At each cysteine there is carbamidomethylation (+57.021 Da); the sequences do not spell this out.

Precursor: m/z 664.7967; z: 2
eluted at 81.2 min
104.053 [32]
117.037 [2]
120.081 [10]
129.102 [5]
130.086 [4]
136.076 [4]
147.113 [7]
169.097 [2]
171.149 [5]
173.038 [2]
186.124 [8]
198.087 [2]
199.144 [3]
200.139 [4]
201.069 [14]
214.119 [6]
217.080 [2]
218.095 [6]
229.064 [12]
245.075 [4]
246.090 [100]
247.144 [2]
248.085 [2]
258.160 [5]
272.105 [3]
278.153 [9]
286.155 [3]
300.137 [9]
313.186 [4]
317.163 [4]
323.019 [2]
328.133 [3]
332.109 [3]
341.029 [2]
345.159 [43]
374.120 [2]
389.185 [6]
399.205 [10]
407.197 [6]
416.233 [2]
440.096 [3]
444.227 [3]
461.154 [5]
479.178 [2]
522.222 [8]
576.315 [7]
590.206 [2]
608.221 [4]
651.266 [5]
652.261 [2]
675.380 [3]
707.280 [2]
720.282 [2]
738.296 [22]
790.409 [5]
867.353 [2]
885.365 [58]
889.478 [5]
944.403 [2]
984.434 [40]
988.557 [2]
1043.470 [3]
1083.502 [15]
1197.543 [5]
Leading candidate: MNVVFSEDEMK
ID confidence: very strong
Mods: none
Chemical formula: C56H89N13O20S2
Calculated monoisotopic mass: 1327.5788 Da
Precursor error: +0.0 ppm
Intensity explained: 81%
Backbone bonds with an ion: 10 of 10
Protein match: Carbamoyl-phosphate synthase [ammonia], mitochondrial (CPS1, P31327)
Residues the ladder does not order: none
Peak annotations:
| m/z | ion |
|---|---|
| 104.053 | imm(M) |
| 120.081 | imm(F) |
| 129.102 | y1-H2O |
| 130.086 | y1-NH3 |
| 147.113 | y1 |
| 171.149 | internal-VV-CO |
| 186.124 | internal-NV-CO |
| 199.144 | internal-VV |
| 214.119 | internal-NV |
| 217.080 | internal-SE |
| 218.095 | a2 |
| 229.064 | b2-NH3 |
| 245.075 | internal-ED |
| 246.090 | b2 |
| 247.144 | internal-VF |
| 278.153 | y2 |
| 313.186 | internal-NVV |
| 317.163 | a3 |
| 328.133 | b3-NH3 |
| 332.109 | internal-SED |
| 345.159 | b3 |
| 374.120 | internal-EDE |
| 389.185 | y3-H2O |
| 407.197 | y3 |
| 416.233 | a4 |
| 444.227 | b4 |
| 461.154 | internal-SEDE |
| 479.178 | internal-FSED |
| 522.222 | y4 |
| 651.266 | y5 |
| 720.282 | y6-H2O |
| 738.296 | y6 |
| 867.353 | y7-H2O |
| 885.365 | y7 |
| 984.434 | y8 |
| 1083.502 | y9 |
| 1197.543 | y10 |

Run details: The sample was obtained from Homo sapiens. Sample conditions: method: Q Exactive, LC-MS/MS. Fragmentation mode: HCD.